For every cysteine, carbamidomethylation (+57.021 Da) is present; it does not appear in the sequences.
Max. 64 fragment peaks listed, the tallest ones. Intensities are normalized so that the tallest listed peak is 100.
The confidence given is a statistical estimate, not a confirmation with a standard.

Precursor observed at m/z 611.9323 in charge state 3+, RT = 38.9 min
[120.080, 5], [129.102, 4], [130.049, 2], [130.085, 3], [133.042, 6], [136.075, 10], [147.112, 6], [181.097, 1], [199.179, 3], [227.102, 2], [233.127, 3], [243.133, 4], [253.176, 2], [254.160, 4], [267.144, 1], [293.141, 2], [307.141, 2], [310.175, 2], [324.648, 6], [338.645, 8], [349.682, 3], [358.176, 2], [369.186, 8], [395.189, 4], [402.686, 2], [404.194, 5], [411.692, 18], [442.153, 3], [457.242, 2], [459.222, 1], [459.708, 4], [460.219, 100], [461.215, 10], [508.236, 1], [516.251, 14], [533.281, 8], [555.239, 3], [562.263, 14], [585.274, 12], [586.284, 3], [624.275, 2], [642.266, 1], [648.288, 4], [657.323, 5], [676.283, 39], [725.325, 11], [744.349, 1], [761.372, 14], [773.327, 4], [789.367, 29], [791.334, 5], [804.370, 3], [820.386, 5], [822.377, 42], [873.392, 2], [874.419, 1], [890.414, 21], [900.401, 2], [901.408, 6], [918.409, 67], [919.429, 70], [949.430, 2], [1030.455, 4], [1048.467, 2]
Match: NPDDISNEEYAEFYK (90%)
Mods: none | Chemical formula: C81H112N18O31 | Precursor mass error: +0.5 ppm | Cleavages seen: 10 of 14 | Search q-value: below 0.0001 | Protein: Heat shock protein 90 (hsp-90, Q18688) | Position in protein: 271-285
Annotated peaks:
ion	m/z
y_1	147.112
y_2	310.175
y_3	457.242
y_4	586.284
y_5	657.323
y_6	820.386
y_7	949.430
b_4	442.153
b_5	555.239
b_6	642.266
y_1-H2O	129.102
y_1-NH3	130.085
immonium F	120.080
immonium Y	136.075

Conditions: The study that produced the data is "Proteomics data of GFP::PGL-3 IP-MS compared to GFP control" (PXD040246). The sample derives from Caenorhabditis elegans. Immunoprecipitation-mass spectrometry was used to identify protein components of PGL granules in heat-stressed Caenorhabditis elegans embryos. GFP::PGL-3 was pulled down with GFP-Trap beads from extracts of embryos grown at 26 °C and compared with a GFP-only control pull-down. Embryo extracts incubated with GFP-Trap beads, washed, boiled in SDS buffer, SDS-PAGE and in-gel digestion; nanoLC (C18, 73-min gradient) on Orbitrap Exploris 480 with FAIMS Pro (CV -45/-65), DDA, label-free quantification. Experimental condition: material: embryos; treatment: heat stress (26 °C); extract: GFP-Trap immunoprecipitation. Protease used: trypsin. Which instrument and fragmentation? Orbitrap Exploris 480 and HCD.